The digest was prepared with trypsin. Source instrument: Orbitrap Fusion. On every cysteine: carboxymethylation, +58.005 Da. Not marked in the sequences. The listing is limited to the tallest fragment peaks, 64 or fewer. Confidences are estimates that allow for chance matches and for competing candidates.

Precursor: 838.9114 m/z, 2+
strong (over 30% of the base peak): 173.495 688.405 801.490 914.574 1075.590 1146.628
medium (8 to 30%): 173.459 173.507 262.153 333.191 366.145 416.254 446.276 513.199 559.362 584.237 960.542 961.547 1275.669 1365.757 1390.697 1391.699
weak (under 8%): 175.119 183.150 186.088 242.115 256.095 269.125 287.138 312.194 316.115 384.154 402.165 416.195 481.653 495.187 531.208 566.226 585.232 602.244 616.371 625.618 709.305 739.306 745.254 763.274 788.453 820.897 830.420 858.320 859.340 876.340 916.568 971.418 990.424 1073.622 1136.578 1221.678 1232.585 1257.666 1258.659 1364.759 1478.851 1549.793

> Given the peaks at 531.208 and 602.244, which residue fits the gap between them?
A gap of 71.036 fits alanine (A), residue mass 71.037.

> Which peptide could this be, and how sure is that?
GAGTDEACLIEILASR, near certain, 99%

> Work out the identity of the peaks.
175.119: y1
262.153: y2
333.191: y3
446.276: y4
559.362: y5
688.405: y6
801.490: y7
914.574: y8
1075.590: y9
1146.628: y10
1275.669: y11
1390.697: y12
186.088: b3
287.138: b4
402.165: b5
531.208: b6
602.244: b7
876.340: b9
1257.666: y11-H2O
269.125: b4-H2O
384.154: b5-H2O
513.199: b6-H2O
584.237: b7-H2O
745.254: b8-H2O
971.418: b10-H2O
316.115: int(DEA)
1258.659: y11-H2O 13C
1391.699: y12 13C
Apparently also in the isolation window: TPIGSFLGSLSSLPATK/2 at m/z 838.47, with b3 312.194, y4 416.254, y6 616.371, y10 960.542, y11 1073.622, y14 1364.759